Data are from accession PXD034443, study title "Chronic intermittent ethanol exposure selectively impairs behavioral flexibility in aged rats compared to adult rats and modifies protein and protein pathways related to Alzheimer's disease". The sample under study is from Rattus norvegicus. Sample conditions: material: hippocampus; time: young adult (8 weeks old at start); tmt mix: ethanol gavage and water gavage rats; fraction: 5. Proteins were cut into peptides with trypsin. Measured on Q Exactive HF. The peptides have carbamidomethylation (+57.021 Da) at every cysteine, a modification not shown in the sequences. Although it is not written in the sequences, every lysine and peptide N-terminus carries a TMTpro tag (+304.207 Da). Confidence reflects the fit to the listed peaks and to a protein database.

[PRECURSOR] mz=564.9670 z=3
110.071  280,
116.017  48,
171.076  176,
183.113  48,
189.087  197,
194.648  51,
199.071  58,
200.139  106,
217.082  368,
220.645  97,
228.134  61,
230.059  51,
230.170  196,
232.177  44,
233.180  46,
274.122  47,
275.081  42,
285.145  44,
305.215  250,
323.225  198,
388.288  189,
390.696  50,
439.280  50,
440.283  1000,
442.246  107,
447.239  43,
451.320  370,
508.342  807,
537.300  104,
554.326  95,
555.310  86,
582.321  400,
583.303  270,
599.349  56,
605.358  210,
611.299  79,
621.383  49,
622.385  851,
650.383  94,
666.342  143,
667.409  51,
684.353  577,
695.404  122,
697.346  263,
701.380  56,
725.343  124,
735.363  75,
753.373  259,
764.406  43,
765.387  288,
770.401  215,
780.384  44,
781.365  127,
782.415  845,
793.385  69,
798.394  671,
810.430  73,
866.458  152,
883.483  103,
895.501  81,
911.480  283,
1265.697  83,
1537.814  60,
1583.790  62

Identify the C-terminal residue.
Lysine [K].

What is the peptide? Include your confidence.
TDYNLCNGK
Estimated probability: 0.99

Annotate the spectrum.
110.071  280 ?,
116.017  48 ?,
171.076  176 ?,
183.113  48 ?,
189.087  197 ?,
194.648  51 ?,
199.071  58 ?,
200.139  106 internal NL-CO,
217.082  368 ?,
220.645  97 ?,
228.134  61 internal NL,
230.059  51 ?,
230.170  196 ?,
232.177  44 ?,
233.180  46 ?,
274.122  47 internal LC,
275.081  42 internal CN,
285.145  44 ?,
305.215  250 intact tag,
323.225  198 ?,
388.288  189 ?,
390.696  50 ?,
439.280  50 ?,
440.283  1000 ?,
442.246  107 ?,
447.239  43 ?,
451.320  370 y1,
508.342  807 y2,
537.300  104 ?,
554.326  95 ?,
555.310  86 ?,
582.321  400 ?,
583.303  270 ?,
599.349  56 ?,
605.358  210 y3-NH3,
611.299  79 ?,
621.383  49 ?,
622.385  851 y3,
650.383  94 ?,
666.342  143 b3-H2O,
667.409  51 ?,
684.353  577 b3,
695.404  122 ?,
697.346  263 ?,
701.380  56 ?,
725.343  124 ?,
735.363  75 ?,
753.373  259 ?,
764.406  43 y4-H2O,
765.387  288 y4-NH3,
770.401  215 a4,
780.384  44 b4-H2O,
781.365  127 b4-NH3,
782.415  845 y4,
793.385  69 ?,
798.394  671 b4,
810.430  73 ?,
866.458  152 ?,
883.483  103 a5,
895.501  81 y5,
911.480  283 b5,
1265.697  83 ?,
1537.814  60 ?,
1583.790  62 ?